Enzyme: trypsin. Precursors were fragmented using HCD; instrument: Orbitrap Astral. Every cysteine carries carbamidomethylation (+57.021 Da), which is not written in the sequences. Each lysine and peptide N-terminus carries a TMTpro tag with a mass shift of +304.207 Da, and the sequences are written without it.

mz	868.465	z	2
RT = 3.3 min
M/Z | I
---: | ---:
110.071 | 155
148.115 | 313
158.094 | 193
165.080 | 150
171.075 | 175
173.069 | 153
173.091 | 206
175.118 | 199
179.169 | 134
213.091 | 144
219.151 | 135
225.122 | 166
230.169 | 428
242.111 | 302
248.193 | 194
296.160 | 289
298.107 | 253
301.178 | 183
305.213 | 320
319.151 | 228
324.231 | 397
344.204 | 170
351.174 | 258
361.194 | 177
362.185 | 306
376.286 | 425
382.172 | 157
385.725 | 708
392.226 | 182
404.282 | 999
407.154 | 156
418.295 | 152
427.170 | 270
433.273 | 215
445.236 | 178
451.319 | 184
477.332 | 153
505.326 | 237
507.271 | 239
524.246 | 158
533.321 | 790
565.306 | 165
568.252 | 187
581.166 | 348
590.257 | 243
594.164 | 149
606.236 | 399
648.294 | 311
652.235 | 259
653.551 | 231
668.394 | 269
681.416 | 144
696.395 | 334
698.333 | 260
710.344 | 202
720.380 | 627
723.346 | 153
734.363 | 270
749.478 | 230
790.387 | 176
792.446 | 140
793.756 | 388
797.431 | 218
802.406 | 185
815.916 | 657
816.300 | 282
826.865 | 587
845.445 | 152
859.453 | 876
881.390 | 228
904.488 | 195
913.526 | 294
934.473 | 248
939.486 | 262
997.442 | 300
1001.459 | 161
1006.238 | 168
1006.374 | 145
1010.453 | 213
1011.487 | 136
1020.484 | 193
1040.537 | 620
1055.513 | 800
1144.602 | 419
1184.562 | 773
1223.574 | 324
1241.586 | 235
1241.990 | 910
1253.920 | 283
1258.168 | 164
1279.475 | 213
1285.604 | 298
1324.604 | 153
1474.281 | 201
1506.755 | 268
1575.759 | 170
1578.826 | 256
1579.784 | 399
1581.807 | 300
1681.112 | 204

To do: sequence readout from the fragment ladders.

For the precursor at m/z 868.465 in charge state 2+, the neutral mass is 1734.915 Da.

y ladder, starting at 19.018 for water plus a proton, read from the C-terminus:
y1 451.319: +432.301 = K(+304.21)
y3 681.416: +230.097 = tentatively E + T, or M + V, order unknown
y5 939.486: +258.070 = a mass that would fit E + E
y6 1040.537: +101.051 = T
Beyond the last y ion, up to the whole peptide (MH+): 695.39 = a gap (residues unknown)

b fragments, read from the N-terminus, starting with one proton (1.007):
b1 404.282: +403.275 = V with the terminal +304.21
b2 533.321: +129.039 = E
b3 696.395: +163.074 = Y
b4 797.431: +101.036 = T
b6 1055.513: +258.082 = a mass that would fit E + E
b7 1184.562: +129.049 = E
b8 1285.604: +101.042 = T
Interval from the last b ion to the full peptide (MH+ less H2O): 432.31 = K(+304.21)

So far the sequence reads VEYT[258.082]ETK, with masses in place of the unread parts.

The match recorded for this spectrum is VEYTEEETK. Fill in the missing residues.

258.082 Da is EE, whose residues add up to 258.085.
The peptide's calculated mass is 1734.917 Da.

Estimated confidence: high
Peak labels: 451.32 y1 +K, 681.42 y3 +ET, 939.49 y5 +EE, 1040.54 y6 +T, 404.28 b1 +V, 533.32 b2 +E, 696.40 b3 +Y, 797.43 b4 +T, 1055.51 b6 +EE, 1184.56 b7 +E, 1285.60 b8 +T, 792.45 y4-H2O, 376.29 a1, 505.33 a2, 668.39 a3, 859.45 precursor-H2O^2, 305.21 tag ion